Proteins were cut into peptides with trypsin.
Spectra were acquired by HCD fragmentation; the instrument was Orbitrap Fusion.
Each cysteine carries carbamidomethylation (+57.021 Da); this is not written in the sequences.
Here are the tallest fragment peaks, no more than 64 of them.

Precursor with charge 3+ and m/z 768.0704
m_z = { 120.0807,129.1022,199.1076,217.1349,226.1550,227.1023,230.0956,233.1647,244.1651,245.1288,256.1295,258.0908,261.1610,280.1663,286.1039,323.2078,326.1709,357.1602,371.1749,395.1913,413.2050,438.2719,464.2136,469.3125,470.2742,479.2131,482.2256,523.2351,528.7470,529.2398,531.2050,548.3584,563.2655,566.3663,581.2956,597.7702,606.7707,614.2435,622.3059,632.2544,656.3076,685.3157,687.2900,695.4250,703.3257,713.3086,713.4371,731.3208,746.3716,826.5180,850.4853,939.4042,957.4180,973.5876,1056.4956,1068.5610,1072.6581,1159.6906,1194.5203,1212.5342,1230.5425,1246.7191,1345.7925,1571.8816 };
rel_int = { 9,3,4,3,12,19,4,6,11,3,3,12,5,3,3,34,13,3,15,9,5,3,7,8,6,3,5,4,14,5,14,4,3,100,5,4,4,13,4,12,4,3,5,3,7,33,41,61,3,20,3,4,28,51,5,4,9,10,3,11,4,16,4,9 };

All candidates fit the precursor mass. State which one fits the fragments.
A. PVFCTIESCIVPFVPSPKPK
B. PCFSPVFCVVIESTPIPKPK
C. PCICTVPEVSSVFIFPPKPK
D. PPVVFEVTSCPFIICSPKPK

Choice C (PCICTVPEVSSVFIFPPKPK).

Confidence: 0.99
Peak labels: 120.0807 is imm(F), 129.1022 is y1-H2O, 199.1076 is int. PE-CO, 217.1349 is int. FP-CO, 226.1550 is y2-H2O, 227.1023 is int. PE, 230.0956 is a2, 233.1647 is int. FI-CO, 244.1651 is y2, 245.1288 is int. FP, 258.0908 is b2, 261.1610 is int. FI, 323.2078 is int. PPK, 326.1709 is int. VPE, 371.1749 is b3, 413.2050 is int. PEVS, 469.3125 is y4, 470.2742 is int. FPPK, 531.2050 is b4, 566.3663 is y5, 614.2435 is b5-H2O, 632.2544 is b5, 703.3257 is a6, 713.3086 is b6-H2O, 713.4371 is y6, 731.3208 is b6, 826.5180 is y7, 939.4042 is b8-H2O, 957.4180 is b8, 973.5876 is y8, 1056.4956 is b9, 1072.6581 is y9, 1159.6906 is y10, 1212.5342 is b11-H2O, 1230.5425 is b11, 1246.7191 is y11, 1345.7925 is y12, 1571.8816 is y14